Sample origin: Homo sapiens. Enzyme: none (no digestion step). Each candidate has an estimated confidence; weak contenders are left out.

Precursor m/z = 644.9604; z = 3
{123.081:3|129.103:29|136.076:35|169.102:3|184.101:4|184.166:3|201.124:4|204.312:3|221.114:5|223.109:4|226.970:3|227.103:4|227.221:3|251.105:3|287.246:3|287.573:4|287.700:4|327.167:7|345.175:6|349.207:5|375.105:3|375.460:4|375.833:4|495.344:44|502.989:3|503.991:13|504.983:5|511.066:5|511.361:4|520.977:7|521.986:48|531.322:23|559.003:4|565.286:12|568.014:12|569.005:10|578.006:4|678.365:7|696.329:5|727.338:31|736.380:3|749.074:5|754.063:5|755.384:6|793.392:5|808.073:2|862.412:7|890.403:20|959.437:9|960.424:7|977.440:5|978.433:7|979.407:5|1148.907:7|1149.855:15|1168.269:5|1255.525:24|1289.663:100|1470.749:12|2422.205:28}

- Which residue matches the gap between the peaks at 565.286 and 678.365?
  Observed difference: 113.079. Matching residue: leucine or isoleucine (L/I). Residue mass: 113.084.

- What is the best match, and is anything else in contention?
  {"RTPEEGGYSYDISEKTT": "99%"}

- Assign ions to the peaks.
  immonium Y at 136.076, b3-H2O++ at 169.102, y2 at 221.114, internal SEK-H2O at 327.167, internal SEK at 345.175, y3 at 349.207, y5 at 565.286, y6 at 678.365, b7 at 727.338, y7 at 793.392, a8 at 862.412, b8 at 890.403, b9-H2O at 959.437, b9-NH3 at 960.424, b9 at 977.440, b11 at 1255.525

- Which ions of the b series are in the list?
  b7, b8, b9 and b11.

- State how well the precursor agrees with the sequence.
  The computed m/z is 644.9656; the error is therefore -8.0 ppm.

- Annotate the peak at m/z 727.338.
  Peak at m/z 727.338, assigned b7: the first 7 residues (RTPEEGG), charge 1+.